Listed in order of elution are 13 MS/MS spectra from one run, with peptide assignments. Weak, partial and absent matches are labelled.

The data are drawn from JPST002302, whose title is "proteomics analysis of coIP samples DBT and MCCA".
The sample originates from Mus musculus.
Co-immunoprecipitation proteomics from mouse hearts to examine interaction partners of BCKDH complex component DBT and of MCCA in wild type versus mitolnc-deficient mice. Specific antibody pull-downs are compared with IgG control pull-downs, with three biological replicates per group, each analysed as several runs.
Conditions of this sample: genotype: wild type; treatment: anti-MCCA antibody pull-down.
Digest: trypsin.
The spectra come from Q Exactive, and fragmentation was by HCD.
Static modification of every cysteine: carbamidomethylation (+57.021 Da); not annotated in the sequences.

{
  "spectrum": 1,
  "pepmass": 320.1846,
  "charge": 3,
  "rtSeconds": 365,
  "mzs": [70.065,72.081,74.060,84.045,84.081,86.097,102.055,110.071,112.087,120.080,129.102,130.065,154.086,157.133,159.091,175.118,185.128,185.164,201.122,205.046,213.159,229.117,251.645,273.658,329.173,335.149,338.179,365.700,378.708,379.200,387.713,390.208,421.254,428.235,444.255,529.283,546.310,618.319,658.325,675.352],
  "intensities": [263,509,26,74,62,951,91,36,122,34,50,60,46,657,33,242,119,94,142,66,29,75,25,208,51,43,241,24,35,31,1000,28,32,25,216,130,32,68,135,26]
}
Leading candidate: ALVETNRR (high)
Calculated mass: 957.5356 Da; Cleavage: one end was not made by the enzyme
Marked peaks: 175.118 y1; 546.310 y4; 273.658 y4++; 675.352 y5; 338.179 y5++; 387.713 y6++; 444.255 y7++; 185.128 b2; 428.235 y3-NH3; 529.283 y4-NH3; 658.325 y5-NH3; 329.173 y5-H2O++; 378.708 y6-H2O++; 379.200 y6-NH3++; 157.133 a2; 185.164 LV-CO internal; 201.122 VE-CO internal; 213.159 LV internal; 229.117 VE internal; 72.081 imm V; 74.060 imm T; 84.045 imm E-H2O; 86.097 imm L/I; 102.055 imm E; 112.087 imm R-NH3

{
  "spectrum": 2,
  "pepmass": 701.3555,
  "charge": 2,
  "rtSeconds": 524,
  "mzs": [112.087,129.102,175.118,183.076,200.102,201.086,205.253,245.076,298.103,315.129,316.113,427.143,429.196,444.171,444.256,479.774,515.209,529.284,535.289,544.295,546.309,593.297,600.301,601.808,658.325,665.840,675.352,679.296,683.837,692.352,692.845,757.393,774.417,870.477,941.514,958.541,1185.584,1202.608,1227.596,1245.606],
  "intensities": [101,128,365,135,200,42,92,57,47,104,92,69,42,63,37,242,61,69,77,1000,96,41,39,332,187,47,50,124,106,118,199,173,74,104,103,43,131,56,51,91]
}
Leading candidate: AQDEALVETNRR (medium)
Marked peaks: 175.118 y1; 546.309 y4; 675.352 y5; 774.417 y6; 444.256 y7++; 958.541 y8; 479.774 y8++; 544.295 y9++; 1202.608 y10; 601.808 y10++; 665.840 y11++; 200.102 b2; 315.129 b3; 444.171 b4; 515.209 b5; 1227.596 b11; 529.284 y4-NH3; 658.325 y5-NH3; 757.393 y6-NH3; 870.477 y7-NH3; 941.514 y8-NH3; 535.289 y9-H2O++; 1185.584 y10-NH3; 593.297 y10-NH3++; 183.076 b2-NH3; 298.103 b3-NH3; 427.143 b4-NH3; 692.352 precursor-H2O++; 692.845 precursor-NH3++; 201.086 EA internal; 245.076 DE internal; 316.113 DEA internal; 429.196 DEAL internal; 112.087 imm R-NH3

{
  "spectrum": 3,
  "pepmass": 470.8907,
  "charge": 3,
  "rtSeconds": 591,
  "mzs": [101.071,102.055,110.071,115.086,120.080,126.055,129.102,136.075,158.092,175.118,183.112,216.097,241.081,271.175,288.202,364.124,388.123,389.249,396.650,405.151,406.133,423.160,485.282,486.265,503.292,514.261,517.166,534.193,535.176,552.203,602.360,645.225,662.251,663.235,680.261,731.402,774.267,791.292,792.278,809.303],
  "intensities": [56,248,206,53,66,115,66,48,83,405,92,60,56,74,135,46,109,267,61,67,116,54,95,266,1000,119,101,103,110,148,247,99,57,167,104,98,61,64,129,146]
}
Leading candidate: [Acetyl]-QNHEEEVNTLR (fairly high)
Calculated mass: 1409.6535 Da
Marked peaks: 175.118 y1; 288.202 y2; 389.249 y3; 503.292 y4; 602.360 y5; 731.402 y6; 680.261 b5; 809.303 b6; 405.151 b6++; 158.092 y1-NH3; 271.175 y2-NH3; 485.282 y4-H2O; 486.265 y4-NH3; 534.193 b4-NH3; 662.251 b5-H2O; 663.235 b5-NH3; 791.292 b6-H2O; 792.278 b6-NH3; 216.097 NT internal; 101.071 imm Q; 102.055 imm E; 110.071 imm H

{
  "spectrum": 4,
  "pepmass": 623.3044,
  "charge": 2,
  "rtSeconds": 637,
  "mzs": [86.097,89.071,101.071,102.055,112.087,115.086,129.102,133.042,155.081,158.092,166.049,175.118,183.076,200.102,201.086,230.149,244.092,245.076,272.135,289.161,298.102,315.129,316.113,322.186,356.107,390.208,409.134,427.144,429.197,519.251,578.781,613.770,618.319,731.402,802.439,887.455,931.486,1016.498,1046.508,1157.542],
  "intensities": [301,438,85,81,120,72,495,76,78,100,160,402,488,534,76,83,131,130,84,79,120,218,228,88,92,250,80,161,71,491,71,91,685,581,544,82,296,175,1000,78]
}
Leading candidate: AQDEALVETNR (medium)
Marked peaks: 175.118 y1; 289.161 y2; 390.208 y3; 519.251 y4; 618.319 y5; 731.402 y6; 802.439 y7; 931.486 y8; 1046.508 y9; 200.102 b2; 315.129 b3; 158.092 y1-NH3; 272.135 y2-NH3; 1157.542 y10-NH3; 578.781 y10-H2O++; 183.076 b2-NH3; 298.102 b3-NH3; 427.144 b4-NH3; 201.086 EA internal; 244.092 QD internal; 245.076 DE internal; 316.113 DEA internal; 429.197 DEAL internal; 86.097 imm L/I; 101.071 imm Q; 102.055 imm E; 112.087 imm R-NH3

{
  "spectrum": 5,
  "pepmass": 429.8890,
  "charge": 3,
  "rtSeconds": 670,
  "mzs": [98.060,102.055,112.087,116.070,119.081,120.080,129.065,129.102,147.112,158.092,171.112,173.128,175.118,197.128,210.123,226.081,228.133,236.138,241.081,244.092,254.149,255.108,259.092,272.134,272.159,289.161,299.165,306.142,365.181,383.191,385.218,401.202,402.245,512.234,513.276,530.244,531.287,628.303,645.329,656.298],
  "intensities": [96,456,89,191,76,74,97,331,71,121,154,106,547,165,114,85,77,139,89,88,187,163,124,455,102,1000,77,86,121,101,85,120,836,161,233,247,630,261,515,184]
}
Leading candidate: [Acetyl]-TKEEINELNR (fairly high)
Calculated mass: 1286.6466 Da
Marked peaks: 175.118 y1; 289.161 y2; 402.245 y3; 531.287 y4; 645.329 y5; 272.159 b2; 401.202 b3; 530.244 b4; 158.092 y1-NH3; 272.134 y2-NH3; 385.218 y3-NH3; 513.276 y4-H2O; 628.303 y5-NH3; 254.149 b2-H2O; 383.191 b3-H2O; 512.234 b4-H2O; 116.070 a1; 226.081 NE-H2O internal; 228.133 IN internal; 241.081 EE-H2O internal; 244.092 NE internal; 259.092 EE internal; 102.055 imm E; 112.087 imm R-NH3

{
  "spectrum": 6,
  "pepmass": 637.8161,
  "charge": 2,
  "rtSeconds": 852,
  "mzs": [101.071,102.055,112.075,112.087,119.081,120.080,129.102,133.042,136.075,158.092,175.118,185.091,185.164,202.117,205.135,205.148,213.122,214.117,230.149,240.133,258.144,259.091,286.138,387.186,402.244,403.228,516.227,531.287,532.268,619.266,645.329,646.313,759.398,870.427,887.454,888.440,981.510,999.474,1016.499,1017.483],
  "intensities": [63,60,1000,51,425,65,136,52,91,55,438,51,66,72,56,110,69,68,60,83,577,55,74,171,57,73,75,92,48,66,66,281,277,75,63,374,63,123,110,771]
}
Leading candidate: TREEINELN[Deamidated]R (low) / TREEIN[Deamidated]ELNR (very low)
Marked peaks for the leading candidate: 175.118 y1; 403.228 y3; 532.268 y4; 646.313 y5; 759.398 y6; 888.440 y7; 1017.483 y8; 158.092 y1-NH3; 870.427 y7-H2O; 999.474 y8-H2O; 102.055 imm E; 112.087 imm R-NH3

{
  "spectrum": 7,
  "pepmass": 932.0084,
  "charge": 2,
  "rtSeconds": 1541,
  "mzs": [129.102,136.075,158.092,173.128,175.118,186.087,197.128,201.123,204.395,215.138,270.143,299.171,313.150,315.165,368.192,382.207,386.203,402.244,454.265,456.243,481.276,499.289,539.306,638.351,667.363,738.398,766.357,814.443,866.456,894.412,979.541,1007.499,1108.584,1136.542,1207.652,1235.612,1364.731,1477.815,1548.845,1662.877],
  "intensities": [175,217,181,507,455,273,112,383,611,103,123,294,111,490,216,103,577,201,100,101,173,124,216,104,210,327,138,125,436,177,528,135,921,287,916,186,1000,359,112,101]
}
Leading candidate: TVNALE[Methyl]IELQAQHNLR (fairly high)
Calculated mass: 1862.0010 Da
Marked peaks: 175.118 y1; 402.244 y3; 539.306 y4; 667.363 y5; 738.398 y6; 866.456 y7; 979.541 y8; 1108.584 y9; 1364.731 y11; 1477.815 y12; 1548.845 y13; 1662.877 y14; 201.123 b2; 315.165 b3; 386.203 b4; 499.289 b5; 158.092 y1-NH3; 368.192 b4-H2O; 481.276 b5-H2O; 173.128 a2; 186.087 NA internal; 299.171 NAL internal

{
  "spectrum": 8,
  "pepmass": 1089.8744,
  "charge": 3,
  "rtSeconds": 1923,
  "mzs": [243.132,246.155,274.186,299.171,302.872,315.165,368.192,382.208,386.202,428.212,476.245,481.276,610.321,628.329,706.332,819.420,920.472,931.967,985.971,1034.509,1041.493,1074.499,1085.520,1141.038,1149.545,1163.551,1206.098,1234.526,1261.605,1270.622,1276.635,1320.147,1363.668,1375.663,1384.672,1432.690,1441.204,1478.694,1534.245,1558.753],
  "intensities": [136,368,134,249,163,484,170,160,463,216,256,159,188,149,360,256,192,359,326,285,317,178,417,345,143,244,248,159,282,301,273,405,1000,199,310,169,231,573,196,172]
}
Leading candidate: TVNSLEIELQAQQSM[Oxidation]RNSLESTLAETEAR as its M+3 isotope (low)
Marked peaks: 246.155 y2; 476.245 y4; 1375.663 y24++; 315.165 b3; 386.202 y7-H2O++

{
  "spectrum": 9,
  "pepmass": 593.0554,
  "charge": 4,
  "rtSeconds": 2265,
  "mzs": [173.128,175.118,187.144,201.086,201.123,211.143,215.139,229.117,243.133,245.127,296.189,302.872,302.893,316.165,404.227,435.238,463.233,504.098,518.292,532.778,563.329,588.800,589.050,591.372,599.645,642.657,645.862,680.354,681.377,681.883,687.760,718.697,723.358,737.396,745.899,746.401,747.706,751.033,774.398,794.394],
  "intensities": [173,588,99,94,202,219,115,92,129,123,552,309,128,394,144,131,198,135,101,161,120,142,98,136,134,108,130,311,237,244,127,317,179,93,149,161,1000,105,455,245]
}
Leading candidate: KSDLEANVEALIQETDFLRR and a sodium ion in place of a proton (+21.982 Da), position not fixed by the fragments (fairly high)
Marked peaks: 175.118 y1; 591.372 y4; 296.189 y4++; 404.227 y6++; 532.778 y8++; 645.862 y10++; 681.377 y11++; 599.645 y15+++; 642.657 y16+++; 680.354 y17+++; 718.697 y18+++; 747.706 y19+++; 588.800 precursor-NH3++++; 201.086 EA internal; 201.123 DL-CO internal; 215.139 LE-CO internal; 229.117 DL internal; 243.133 LE internal; 589.050 precursor-NH3++++ iso1; 681.883 y11++ iso1

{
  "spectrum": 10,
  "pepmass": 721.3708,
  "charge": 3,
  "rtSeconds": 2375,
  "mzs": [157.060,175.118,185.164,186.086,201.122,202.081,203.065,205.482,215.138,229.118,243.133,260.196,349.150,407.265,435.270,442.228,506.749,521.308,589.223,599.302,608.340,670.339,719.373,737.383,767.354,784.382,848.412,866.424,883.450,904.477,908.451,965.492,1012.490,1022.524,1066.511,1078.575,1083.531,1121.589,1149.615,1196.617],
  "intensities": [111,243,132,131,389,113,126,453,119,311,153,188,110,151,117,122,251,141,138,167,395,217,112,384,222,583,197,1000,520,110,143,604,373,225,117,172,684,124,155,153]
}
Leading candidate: [Delta:H(2)C(2)]-KSDLEANVEALVEESSFLR (low)
Marked peaks: 175.118 y1; 435.270 y3; 599.302 b5; 670.339 b6; 784.382 b7; 883.450 b8; 442.228 b8++; 1012.490 b9; 506.749 b9++; 1083.531 b10; 1196.617 b11; 767.354 b7-NH3; 866.424 b8-NH3; 1066.511 b10-NH3; 186.086 AN internal; 201.122 DL-CO internal; 203.065 SD internal; 215.138 LE-CO internal; 229.118 DL internal; 243.133 LE internal

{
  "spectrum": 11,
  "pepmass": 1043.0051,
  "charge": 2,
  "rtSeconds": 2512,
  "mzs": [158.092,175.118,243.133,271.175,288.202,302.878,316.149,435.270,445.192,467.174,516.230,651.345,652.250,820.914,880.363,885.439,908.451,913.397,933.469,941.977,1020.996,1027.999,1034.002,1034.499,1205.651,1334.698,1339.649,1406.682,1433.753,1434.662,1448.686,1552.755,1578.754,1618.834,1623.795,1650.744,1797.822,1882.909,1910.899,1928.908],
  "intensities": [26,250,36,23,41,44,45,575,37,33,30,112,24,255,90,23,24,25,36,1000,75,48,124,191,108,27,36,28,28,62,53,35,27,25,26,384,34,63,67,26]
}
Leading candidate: SDLEANVEALIQETDFLR with a sodium ion in place of a proton (+21.982 Da); the site is not settled (fairly high)
Marked peaks: 175.118 y1; 288.202 y2; 435.270 y3; 651.345 y5; 908.451 y7; 1205.651 y10; 1334.698 y11; 1433.753 y12; 1618.834 y14; 885.439 y15++; 941.977 y16++; 316.149 b3; 467.174 b4; 652.250 b6; 880.363 b8; 1434.662 b13; 1650.744 b15; 1797.822 b16; 1910.899 b17; 158.092 y1-NH3; 271.175 y2-NH3; 933.469 y16-NH3++; 1406.682 a13; 1882.909 a17; 1034.002 precursor-H2O++; 1034.499 precursor-NH3++

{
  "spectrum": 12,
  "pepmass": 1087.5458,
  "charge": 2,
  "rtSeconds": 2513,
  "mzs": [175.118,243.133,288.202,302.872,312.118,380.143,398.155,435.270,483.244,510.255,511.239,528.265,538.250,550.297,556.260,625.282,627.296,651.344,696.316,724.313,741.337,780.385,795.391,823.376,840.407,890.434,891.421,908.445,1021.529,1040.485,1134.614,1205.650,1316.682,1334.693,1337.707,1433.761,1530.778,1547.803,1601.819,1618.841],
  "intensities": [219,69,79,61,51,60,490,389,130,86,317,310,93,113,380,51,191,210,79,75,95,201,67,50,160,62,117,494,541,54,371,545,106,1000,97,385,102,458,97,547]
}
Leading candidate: no reliable match

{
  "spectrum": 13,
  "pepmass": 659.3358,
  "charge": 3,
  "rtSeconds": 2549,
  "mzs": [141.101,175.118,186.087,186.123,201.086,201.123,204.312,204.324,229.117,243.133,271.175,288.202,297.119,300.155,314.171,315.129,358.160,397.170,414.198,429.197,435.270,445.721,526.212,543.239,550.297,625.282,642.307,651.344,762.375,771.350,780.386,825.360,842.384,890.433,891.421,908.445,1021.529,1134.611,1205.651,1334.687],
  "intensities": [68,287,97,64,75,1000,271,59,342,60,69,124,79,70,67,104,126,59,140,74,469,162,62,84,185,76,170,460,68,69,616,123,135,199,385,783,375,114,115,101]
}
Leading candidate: DLEANVEALIQETDFLR (high)
Calculated mass: 1974.9898 Da; Cleavage: one end was not made by the enzyme
Marked peaks: 175.118 y1; 288.202 y2; 435.270 y3; 550.297 y4; 651.344 y5; 780.386 y6; 908.445 y7; 1021.529 y8; 1134.611 y9; 1205.651 y10; 1334.687 y11; 229.117 b2; 358.160 b3; 429.197 b4; 543.239 b5; 642.307 b6; 771.350 b7; 842.384 b8; 271.175 y2-NH3; 762.375 y6-H2O; 890.433 y7-H2O; 891.421 y7-NH3; 445.721 y7-H2O++; 526.212 b5-NH3; 625.282 b6-NH3; 825.360 b8-NH3; 201.123 a2; 186.087 AN internal; 201.086 EA internal; 243.133 LE internal; 297.119 EAN-H2O internal; 300.155 VEA internal; 314.171 LEA internal; 315.129 EAN internal; 414.198 EANV internal